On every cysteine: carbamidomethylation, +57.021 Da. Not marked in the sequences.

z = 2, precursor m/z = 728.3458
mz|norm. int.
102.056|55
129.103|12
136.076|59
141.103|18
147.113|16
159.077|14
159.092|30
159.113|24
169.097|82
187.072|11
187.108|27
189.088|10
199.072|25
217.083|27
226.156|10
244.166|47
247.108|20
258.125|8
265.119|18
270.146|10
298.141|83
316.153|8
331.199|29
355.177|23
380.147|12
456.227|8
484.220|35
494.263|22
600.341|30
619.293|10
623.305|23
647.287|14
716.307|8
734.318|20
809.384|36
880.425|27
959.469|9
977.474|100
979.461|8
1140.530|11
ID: VSEYPAWEYSPK - very strong
Elemental formula: C69H94N14O21
Precursor error: +3.6 ppm
Explained intensity: 85%
Bond coverage: 10 of 11
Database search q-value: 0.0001
Measured neutral mass: 1454.677 Da
Assignments:
102.056 imm E
129.103 y1-H2O
136.076 imm Y
147.113 y1
159.092 imm W
159.113 a2
169.097 b2-H2O
187.108 b2
189.088 internal SE-CO
199.072 internal SE-H2O
217.083 internal SE
226.156 y2-H2O
244.166 y2
258.125 internal AW
298.141 b3-H2O
316.153 b3
331.199 y3
355.177 internal PAW
380.147 internal SEY
484.220 internal PAWE
494.263 y4
623.305 y5
647.287 internal PAWEY
734.318 internal PAWEYS
809.384 y6
880.425 y7
959.469 y8-H2O
977.474 y8
1140.530 y9

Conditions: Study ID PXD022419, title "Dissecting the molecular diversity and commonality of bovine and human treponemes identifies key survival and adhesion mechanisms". Experimental condition: organism: Treponema sp. T19; material: cell pellet. Digested with trypsin. Spectra from Q Exactive.